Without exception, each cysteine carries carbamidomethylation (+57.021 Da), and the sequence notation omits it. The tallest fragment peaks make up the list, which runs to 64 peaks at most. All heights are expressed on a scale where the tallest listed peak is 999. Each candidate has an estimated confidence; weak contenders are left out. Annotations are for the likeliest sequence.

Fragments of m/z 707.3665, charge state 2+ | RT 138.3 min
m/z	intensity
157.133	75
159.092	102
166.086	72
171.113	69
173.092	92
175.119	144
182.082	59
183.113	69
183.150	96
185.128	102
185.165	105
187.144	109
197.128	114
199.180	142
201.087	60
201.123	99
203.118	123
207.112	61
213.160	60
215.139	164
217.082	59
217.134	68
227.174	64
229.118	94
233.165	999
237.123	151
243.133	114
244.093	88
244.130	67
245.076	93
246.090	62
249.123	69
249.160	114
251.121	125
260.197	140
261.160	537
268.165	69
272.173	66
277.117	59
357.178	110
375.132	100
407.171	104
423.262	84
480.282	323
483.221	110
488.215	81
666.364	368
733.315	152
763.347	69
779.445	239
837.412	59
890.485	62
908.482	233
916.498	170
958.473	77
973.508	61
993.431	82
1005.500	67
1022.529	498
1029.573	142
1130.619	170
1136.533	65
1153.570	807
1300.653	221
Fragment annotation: {"y2": 260.197, "y3": 423.262, "y4": 480.282, "y5": 666.364, "y6": 779.445, "y7": 908.482, "y8": 1022.529, "y9": 1153.570, "b2": 261.160, "y7-H2O": 890.485, "y8-NH3": 1005.500, "b9-H2O": 1136.533, "a2": 233.165, "int. EL-CO": 215.139, "int. EL": 243.133, "int. NE": 244.093, "int. MN": 246.090, "int. NEL": 357.178, "int. MNE": 375.132, "int. WGY": 407.171, "int. MNEL": 488.215, "Imm-W": 159.092}
First choice: IFMNELWGYIK (0.99)
Calculated monoisotopic mass: 1412.7162 Da; Precursor mass error: +1.6 ppm; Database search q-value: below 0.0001; Observed mass: 1412.718 Da

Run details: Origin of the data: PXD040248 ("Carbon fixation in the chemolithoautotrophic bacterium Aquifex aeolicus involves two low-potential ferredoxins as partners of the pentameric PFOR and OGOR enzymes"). Source organism: Aquifex aeolicus. Recorded for this sample: strain: VF5; material: cells; medium: SME mineral medium with thiosulfate under H2/CO2; time: late exponential phase; extract: total protein extract (5% SDS), S-Trap digestion. Proteins were proteolysed with trypsin. Instrument: Q Exactive, HCD.